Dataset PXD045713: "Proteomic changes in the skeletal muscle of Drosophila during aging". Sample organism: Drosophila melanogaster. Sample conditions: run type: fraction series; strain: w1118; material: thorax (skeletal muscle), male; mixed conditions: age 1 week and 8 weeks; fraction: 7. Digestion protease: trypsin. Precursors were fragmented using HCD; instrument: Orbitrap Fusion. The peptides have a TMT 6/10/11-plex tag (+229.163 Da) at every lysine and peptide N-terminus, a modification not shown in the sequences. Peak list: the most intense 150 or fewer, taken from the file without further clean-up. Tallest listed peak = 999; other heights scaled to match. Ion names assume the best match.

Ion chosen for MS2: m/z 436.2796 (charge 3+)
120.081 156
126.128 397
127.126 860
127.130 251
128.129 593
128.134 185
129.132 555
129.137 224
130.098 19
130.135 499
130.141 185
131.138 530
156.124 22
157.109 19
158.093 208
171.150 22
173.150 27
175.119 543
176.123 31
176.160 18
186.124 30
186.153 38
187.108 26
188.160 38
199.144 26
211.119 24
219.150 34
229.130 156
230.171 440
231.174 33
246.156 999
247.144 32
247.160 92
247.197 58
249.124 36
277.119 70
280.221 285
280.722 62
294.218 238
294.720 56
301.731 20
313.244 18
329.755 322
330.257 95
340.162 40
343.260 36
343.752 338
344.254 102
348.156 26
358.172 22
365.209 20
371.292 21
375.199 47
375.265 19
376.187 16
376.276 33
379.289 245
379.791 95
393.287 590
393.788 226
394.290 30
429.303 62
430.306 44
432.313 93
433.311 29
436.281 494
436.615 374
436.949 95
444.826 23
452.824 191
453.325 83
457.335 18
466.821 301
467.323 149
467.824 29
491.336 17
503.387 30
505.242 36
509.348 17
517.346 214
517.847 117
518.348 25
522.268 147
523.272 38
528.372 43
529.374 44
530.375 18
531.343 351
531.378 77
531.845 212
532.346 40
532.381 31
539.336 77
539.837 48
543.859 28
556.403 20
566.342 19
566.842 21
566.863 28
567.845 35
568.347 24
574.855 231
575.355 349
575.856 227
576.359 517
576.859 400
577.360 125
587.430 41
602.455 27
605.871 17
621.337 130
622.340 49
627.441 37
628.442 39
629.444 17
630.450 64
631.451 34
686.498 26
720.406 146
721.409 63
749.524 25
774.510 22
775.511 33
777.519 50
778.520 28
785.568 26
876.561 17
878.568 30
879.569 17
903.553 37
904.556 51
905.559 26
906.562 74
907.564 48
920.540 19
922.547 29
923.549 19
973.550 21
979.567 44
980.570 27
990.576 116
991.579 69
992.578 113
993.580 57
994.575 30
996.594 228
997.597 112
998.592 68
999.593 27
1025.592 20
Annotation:
175.119,y1+ +R
246.156,y2+ +A
375.199,y3+ +E
522.268,y4+ +F
621.337,y5+ +V
720.406,y6+ +V
587.430,b1+ +K
294.218,b1++
686.498,b2+ +V
343.752,b2++
785.568,b3+ +V
393.287,b3++
466.821,b4++ +F
531.343,b5++ +E
566.863,b6++ +A
157.109,y1-H2O+
158.093,y1-NH3+
229.130,y2-NH3+
358.172,y3-NH3+
505.242,y4-NH3+
436.281,precursor+++
171.150,internal VV-CO
199.144,internal VV
219.150,internal VF-CO
247.144,internal VF
249.124,internal FE-CO
277.119,internal FE
348.156,internal FEA
376.187,internal VFE
120.081,F immonium
230.171,intact tag
126.128,reporter ion
127.126,reporter ion
127.130,reporter ion
128.129,reporter ion
128.134,reporter ion
129.132,reporter ion
129.137,reporter ion
130.135,reporter ion
130.141,reporter ion
131.138,reporter ion
176.123,y1+ 13C
231.174,intact tag 13C
247.160,y2+ 13C
294.720,b1++ 13C
344.254,b2++ 13C
393.788,b3++ 13C
394.290,b3++ 13C2
436.615,precursor+++ 13C
436.949,precursor+++ 13C2
467.323,b4++ 13C
467.824,b4++ 13C2
523.272,y4+ 13C
531.845,b5++ 13C
532.346,b5++ 13C2
622.340,y5+ 13C
721.409,y6+ 13C
Possible sequences:
  KVVFEAR (very high)
Theoretical neutral mass: 1305.8175 Da; Error: -0.4 ppm; Share of listed intensity explained: 64%; Bond coverage: 6 of 6; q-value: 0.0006; Observed mass: 1305.817 Da